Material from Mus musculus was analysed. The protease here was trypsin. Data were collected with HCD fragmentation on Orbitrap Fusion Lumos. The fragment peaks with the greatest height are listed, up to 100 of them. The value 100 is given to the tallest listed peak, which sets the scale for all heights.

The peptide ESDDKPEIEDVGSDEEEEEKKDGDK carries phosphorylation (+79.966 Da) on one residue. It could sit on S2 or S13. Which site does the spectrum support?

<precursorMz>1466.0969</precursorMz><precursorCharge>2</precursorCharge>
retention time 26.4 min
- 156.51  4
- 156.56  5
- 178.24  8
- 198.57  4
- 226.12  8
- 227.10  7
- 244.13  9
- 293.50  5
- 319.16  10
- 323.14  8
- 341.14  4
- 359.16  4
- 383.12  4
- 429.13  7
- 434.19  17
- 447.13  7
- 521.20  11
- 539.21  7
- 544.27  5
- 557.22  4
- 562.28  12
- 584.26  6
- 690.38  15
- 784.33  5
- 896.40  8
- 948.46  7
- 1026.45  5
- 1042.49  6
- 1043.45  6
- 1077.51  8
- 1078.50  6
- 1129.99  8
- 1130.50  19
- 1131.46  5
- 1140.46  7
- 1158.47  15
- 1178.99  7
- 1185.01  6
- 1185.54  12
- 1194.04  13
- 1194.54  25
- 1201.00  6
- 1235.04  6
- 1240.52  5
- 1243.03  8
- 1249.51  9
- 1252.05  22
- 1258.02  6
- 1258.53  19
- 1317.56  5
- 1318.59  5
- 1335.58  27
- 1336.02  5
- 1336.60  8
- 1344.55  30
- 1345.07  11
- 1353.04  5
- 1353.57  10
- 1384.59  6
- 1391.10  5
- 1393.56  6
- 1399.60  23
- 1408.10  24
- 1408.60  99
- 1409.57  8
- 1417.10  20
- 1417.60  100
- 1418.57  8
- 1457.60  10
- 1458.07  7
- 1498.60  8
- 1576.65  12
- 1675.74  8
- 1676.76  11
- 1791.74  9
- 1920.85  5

The answer is S13, corresponding to ESDDKPEIEDVGS(ph)DEEEEEKKDGDK. Checked against b4 at 447.13, b10 at 1158.47 and y21^2 at 1243.03: S13 fits, no fit for S2.

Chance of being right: 99%
Fragment ions: 319.16 = y3; 434.19 = y4; 562.28 = y5; 690.38 = y6; 948.46 = y8; 1077.51 = y9; 1335.58 = y11; 1178.99 = y20^2; 1243.03 = y21^2; 447.13 = b4; 1043.45 = b9; 1158.47 = b10; 1249.51 = b21^2; 244.13 = y2-H2O; 544.27 = y5-H2O; 1317.56 = y11-H2O; 1318.59 = y11-NH3; 1576.65 = y14-H3PO4; 1675.74 = y15-H3PO4; 1129.99 = y20-H3PO4^2; 1194.04 = y21-H3PO4^2; 429.13 = b4-H2O; 557.22 = b5-H2O; 896.40 = b8-H2O; 1140.46 = b10-H2O; 1240.52 = b11-NH3; 1498.60 = b14-H3PO4; 1258.02 = b22-H3PO4^2; 1417.10 = precursor-H3PO4^2; 1457.60 = precursor-NH3^2; 584.26 = internal PEIED; 1130.50 = y20-H3PO4^2 13C; 1194.54 = y21-H3PO4^2 13C